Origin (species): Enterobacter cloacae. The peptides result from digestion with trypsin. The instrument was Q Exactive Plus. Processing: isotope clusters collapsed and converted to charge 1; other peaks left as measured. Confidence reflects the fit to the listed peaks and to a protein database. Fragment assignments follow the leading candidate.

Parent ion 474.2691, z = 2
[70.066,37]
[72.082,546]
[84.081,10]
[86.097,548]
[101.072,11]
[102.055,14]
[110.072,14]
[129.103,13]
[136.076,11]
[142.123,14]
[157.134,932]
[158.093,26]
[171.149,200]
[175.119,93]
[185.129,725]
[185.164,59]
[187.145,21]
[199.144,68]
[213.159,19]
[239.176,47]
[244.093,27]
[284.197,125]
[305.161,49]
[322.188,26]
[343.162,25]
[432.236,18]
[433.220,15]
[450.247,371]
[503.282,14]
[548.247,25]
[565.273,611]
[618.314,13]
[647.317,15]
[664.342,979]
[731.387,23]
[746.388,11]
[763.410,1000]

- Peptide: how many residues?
  8 residues.

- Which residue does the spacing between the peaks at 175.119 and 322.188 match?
  The gap comes to 147.069. The residue that fits is phenylalanine (F), residue mass 147.068.

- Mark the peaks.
  72.08	Imm-V
86.10	Imm-L/I
101.07	Imm-Q
157.13	a2
158.09	y1-NH3
171.15	int(VV-CO)
175.12	y1
185.13	b2
185.16	int(LV-CO)
199.14	int(VV)
213.16	int(LV)
244.09	int(DQ)
284.20	b3
305.16	y2-NH3
322.19	y2
343.16	int(VDQ)
432.24	y3-H2O
433.22	y3-NH3
450.25	y3
548.25	y4-NH3
565.27	y4
647.32	y5-NH3
664.34	y5
746.39	y6-NH3
763.41	y6

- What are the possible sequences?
  ALVVDQFR
Match probability: 0.99
Alternatives: none

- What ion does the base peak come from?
  m/z 763.410 is y6: the last 6 residues (VVDQFR), charge 1+.

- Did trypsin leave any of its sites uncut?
  The peptide contains none.

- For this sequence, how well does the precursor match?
  The calculated m/z is 474.2691, so the error is 0.0 ppm.